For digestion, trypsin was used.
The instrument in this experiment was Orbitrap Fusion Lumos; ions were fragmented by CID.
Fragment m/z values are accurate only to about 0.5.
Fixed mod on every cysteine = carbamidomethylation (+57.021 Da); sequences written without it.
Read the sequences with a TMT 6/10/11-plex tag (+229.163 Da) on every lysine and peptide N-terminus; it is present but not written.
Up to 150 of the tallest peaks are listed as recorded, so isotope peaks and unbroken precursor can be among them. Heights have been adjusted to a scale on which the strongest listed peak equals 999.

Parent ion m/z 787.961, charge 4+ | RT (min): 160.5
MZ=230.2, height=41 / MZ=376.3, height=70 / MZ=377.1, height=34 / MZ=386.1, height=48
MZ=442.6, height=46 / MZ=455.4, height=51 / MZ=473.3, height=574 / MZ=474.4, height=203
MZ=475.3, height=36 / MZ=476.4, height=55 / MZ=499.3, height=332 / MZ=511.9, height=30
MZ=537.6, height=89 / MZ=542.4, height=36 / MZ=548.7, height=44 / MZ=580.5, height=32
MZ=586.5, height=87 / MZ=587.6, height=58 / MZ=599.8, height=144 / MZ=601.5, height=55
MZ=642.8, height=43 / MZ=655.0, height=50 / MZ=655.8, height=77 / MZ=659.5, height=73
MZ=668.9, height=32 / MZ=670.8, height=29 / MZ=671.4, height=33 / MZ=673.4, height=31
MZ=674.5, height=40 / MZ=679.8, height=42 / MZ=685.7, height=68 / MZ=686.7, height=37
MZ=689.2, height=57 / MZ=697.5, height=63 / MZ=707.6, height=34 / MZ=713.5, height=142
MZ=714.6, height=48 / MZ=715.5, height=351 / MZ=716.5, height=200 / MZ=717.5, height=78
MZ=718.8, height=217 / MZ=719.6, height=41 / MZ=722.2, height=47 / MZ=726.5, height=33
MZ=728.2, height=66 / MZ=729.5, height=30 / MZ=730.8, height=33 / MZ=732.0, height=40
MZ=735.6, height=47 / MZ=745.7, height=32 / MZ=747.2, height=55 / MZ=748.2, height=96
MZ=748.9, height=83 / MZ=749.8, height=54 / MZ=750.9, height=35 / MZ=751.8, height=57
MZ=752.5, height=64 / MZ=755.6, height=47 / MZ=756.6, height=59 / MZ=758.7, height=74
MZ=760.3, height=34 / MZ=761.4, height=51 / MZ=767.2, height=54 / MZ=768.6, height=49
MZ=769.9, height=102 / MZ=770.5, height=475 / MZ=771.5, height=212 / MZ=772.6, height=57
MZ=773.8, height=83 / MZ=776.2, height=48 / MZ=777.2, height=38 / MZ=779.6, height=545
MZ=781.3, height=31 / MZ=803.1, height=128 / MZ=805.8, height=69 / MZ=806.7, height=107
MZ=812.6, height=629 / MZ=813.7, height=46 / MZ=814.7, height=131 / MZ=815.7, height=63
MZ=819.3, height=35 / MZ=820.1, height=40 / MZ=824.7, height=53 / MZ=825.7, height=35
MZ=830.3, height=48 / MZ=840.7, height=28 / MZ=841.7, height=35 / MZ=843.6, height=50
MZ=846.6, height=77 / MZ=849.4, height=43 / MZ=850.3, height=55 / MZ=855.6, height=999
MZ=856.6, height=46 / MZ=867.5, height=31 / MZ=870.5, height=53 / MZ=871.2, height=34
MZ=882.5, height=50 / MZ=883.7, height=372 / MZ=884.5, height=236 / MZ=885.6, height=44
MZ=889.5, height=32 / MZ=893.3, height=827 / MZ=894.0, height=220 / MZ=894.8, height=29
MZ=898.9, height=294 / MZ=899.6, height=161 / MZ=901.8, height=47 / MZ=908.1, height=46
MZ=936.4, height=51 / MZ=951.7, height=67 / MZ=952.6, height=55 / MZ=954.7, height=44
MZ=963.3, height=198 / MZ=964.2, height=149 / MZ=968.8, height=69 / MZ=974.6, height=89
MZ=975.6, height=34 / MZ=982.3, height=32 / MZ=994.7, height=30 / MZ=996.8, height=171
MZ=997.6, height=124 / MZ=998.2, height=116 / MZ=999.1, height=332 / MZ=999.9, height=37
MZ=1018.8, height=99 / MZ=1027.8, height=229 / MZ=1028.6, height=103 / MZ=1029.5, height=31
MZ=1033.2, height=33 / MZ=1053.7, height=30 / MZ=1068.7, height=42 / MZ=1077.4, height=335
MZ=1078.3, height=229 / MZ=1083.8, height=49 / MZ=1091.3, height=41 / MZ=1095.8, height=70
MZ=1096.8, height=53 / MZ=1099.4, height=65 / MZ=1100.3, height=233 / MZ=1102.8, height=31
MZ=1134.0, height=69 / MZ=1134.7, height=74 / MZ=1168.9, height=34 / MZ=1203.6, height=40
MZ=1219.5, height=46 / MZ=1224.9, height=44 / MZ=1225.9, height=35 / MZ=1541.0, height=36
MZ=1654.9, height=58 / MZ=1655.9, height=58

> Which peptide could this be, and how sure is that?
LGSLIGLIVEEGEDWKHVEIPK
Estimated confidence: 0.99

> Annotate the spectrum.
{"376.3": "y1", "455.4": "y2-H2O", "473.3": "y2", "474.4": "y2 13C", "586.5": "y3", "713.5": "b5", "714.6": "b5 13C", "715.5": "y4", "716.5": "y4 13C", "718.8": "y14^3", "748.2": "y8^2", "770.5": "b6 or b13^2", "779.6": "b17^3", "812.6": "b18^3 or y17^3", "814.7": "y5", "815.7": "y5 13C", "855.6": "a7 or b19^3", "883.7": "b7", "884.5": "b7 13C", "893.3": "b20^3", "898.9": "y11^2", "951.7": "y6", "963.3": "y12^2", "996.8": "b8", "997.6": "b8 13C", "1018.8": "y13-H2O^2", "1027.8": "y13^2", "1077.4": "y14^2", "1095.8": "b9", "1096.8": "b9 13C", "1224.9": "b10", "1225.9": "b10 13C", "1654.9": "b14", "1655.9": "b14 13C"}

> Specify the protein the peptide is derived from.
Pyruvate dehydrogenase protein X component, mitochondrial (PDHX, O00330), residues 124 to 145.

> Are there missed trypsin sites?
1 (after K16).